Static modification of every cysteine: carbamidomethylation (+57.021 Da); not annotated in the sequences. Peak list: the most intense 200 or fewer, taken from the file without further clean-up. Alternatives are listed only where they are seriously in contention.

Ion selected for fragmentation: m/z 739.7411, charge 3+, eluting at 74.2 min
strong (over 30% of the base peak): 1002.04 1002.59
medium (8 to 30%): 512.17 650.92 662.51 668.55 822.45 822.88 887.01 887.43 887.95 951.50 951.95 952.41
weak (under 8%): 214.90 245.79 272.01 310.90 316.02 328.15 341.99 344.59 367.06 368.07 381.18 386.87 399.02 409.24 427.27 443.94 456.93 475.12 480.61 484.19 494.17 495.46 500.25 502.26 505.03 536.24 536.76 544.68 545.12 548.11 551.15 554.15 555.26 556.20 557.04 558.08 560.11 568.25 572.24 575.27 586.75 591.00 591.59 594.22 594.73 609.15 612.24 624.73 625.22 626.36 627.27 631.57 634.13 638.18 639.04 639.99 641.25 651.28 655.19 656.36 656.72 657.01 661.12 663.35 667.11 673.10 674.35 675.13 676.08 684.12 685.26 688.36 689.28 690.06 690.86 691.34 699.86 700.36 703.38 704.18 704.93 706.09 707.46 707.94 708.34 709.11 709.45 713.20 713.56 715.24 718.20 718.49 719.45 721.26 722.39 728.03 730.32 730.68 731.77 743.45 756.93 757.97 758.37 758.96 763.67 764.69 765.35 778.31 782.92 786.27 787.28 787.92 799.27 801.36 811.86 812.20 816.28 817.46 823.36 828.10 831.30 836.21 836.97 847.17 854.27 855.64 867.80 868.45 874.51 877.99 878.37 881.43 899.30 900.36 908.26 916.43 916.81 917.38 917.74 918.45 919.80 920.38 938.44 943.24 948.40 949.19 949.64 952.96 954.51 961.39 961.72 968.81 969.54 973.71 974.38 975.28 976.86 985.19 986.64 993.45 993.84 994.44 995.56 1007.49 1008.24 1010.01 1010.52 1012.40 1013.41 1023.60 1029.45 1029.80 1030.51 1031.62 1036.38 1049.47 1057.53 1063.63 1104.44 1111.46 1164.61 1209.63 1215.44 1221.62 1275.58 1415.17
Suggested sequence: TLTEEETLIVQSGKPVAVFR
Estimated probability: 0.99
Precursor mass error: -1.7 ppm | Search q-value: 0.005 | Measured neutral mass: 2216.201 Da | Stretches of unproven order: T1-L2, Q11-K14, P15-R20
Annotated peaks: 688.36 y6; 545.12 y10^2+; 650.92 y12^2+; 707.46 y13^2+; 757.97 y14^2+; 822.88 y15^2+; 887.43 y16^2+; 951.50 y17^2+; 1002.04 y18^2+; 668.55 y18^3+; 1030.51 b9; 662.51 y18-H2O^3+; 685.26 b6-H2O; 786.27 b7-H2O; 689.28 y6 13C; 787.28 b7-H2O 13C; 1031.62 b9 13C

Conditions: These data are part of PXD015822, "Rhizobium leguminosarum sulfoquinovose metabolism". This one is from Rhizobium cf. leguminosarum. The sample: material: whole cell lysate; treatment: sulfoquinovose. The proteins were cleaved with trypsin. MS/MS on LTQ Orbitrap Elite, fragmentation by CID. MS2 resolution: low (0.5 m/z tolerance).